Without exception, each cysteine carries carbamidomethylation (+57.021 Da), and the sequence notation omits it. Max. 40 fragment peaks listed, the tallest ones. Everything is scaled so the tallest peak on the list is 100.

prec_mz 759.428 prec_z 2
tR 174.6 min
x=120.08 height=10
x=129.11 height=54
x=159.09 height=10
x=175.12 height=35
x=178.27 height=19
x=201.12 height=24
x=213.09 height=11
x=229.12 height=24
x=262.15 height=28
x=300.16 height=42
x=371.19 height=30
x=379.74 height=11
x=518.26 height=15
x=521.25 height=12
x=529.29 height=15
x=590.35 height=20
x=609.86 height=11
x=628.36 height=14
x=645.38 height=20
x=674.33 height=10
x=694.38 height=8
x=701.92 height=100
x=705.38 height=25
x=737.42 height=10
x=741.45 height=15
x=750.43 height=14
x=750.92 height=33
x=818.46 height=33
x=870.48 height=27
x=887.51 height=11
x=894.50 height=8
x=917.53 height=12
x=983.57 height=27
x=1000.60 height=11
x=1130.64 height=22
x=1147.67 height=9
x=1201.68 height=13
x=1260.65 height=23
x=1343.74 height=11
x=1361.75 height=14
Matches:
- DLAAFLELVTNRR [very strong]
PTMs: none; Chemical formula: C67H112N20O20; Share of listed intensity explained: 62%; Bonds covered: 8 of 12; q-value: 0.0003; Species: Rhizobium etli
Peaks accounted for: Imm-F (120.08); y1 (175.12); a2 (201.12); b2 (229.12); b3 (300.16); b4 (371.19); y6++ (379.74); b5 (518.26); y4-NH3 (529.29); y10++ (609.86); y5-NH3 (628.36); y12++ (701.92); y6-NH3 (741.45); prec-H2O++ (750.43); prec-NH3++ (750.92); y7-NH3 (870.48); y7 (887.51); y8-NH3 (983.57); y8 (1000.60); y9-NH3 (1130.64); y9 (1147.67); y10-NH3 (1201.68); b12 (1343.74)

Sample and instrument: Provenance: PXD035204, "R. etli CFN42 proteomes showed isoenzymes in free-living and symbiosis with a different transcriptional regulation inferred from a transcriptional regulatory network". Sample origin: Rhizobium etli CFN 42. Peptides were produced with trypsin as the protease. Peptides were fragmented with HCD and the spectra were recorded on LTQ.